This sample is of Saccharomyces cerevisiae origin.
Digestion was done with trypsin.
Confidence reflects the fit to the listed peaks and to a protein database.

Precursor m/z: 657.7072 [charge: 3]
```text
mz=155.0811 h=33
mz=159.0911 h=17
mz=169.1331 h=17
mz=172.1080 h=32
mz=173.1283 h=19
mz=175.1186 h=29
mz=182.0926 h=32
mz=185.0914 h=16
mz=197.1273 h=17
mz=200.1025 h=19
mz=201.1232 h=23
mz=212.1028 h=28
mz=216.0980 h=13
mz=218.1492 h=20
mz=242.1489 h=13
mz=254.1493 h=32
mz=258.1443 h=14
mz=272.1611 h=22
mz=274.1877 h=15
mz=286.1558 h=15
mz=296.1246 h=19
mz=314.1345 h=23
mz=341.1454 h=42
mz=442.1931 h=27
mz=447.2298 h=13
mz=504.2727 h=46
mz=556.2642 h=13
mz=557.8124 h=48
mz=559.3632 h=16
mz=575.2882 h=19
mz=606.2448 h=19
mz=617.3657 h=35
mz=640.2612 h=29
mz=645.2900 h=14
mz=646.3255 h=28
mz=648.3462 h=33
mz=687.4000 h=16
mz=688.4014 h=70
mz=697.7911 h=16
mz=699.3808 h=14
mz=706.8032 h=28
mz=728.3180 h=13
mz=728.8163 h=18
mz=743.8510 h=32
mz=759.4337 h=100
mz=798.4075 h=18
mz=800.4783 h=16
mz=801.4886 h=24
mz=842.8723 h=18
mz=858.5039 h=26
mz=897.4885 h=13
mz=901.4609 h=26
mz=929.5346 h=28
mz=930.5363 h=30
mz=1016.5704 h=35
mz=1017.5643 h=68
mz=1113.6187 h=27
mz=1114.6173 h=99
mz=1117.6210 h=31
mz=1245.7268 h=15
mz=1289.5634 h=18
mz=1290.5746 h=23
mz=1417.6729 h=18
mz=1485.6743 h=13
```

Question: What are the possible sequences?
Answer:
#1 LGTLVNQKTSAVAALTEVR - fairly high

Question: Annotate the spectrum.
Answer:
* 175.1186 = y1+
* 242.1489 = internal AVA
* 254.1493 = b3-H2O+
* 258.1443 = internal SAV
* 272.1611 = b3+
* 274.1877 = y2+
* 504.2727 = y4+
* 617.3657 = y5+
* 687.4000 = y13++
* 688.4014 = y6+
* 759.4337 = y7+
* 858.5039 = y8+
* 929.5346 = y9+
* 930.5363 = y9+ isotope
* 1016.5704 = y10+
* 1113.6187 = b11+
* 1117.6210 = y11+
* 1245.7268 = y12+

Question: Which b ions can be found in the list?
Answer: b3 and b11.